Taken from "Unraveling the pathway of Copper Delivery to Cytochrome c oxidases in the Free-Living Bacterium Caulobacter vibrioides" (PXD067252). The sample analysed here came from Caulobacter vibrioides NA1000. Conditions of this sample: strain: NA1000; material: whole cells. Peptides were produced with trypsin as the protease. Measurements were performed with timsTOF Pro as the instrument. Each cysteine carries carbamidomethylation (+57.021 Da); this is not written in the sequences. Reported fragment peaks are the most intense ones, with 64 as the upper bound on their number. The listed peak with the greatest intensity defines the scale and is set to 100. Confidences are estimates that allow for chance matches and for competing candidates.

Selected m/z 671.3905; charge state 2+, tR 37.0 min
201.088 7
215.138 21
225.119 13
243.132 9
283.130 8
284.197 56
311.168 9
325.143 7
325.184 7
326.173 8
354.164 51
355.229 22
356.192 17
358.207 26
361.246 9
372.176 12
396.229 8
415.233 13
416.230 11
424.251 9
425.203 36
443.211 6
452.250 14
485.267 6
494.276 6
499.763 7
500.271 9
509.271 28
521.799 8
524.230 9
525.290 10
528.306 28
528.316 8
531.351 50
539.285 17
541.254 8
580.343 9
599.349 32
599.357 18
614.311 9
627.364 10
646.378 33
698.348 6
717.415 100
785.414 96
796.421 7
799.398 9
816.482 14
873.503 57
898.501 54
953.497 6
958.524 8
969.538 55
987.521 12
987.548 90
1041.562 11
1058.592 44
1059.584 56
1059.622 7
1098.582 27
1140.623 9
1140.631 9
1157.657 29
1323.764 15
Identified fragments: y_3 +TLK 361.25 | y_5 +GL 531.35 | y_6 +D 646.38 | y_7 +A 717.42 | y_8 +V 816.48 | y_9 +G 873.50 | y_10 +N 987.55 | y_10²⁺ 494.28 | y_11 +A 1058.59 | y_12 +V 1157.66 | b_3 +ALV 284.20 | b_4 +A 355.23 | y_10-H2O 969.54 | y_10-H2O²⁺ 485.27 | y_11-NH3 1041.56 | y_12-NH3 1140.62 | y_13-NH3²⁺ 627.36 | b_5-NH3 452.25 | b_6-NH3 509.27 | internal LT 215.14
Rank 1: ALVANGVADGLTLK - 0.99
PTMs: none
Cleavages seen: 9 of 13
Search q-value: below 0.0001
Protein: histidine kinase (CCNA_01814, A0A0H3C7H1)
Neutral mass: 1340.766 Da
Apparently also in the isolation window: ELEALDAALGNPK, charge 2, m/z 670.86; its peaks: b_2 243.13 | y_3 358.21 | b_3 372.18 | y_4 415.23 | b_4 443.21 | y_5 528.32 | y_6 599.35 | y_8 785.41 | y_9 898.50 | y_11 1098.58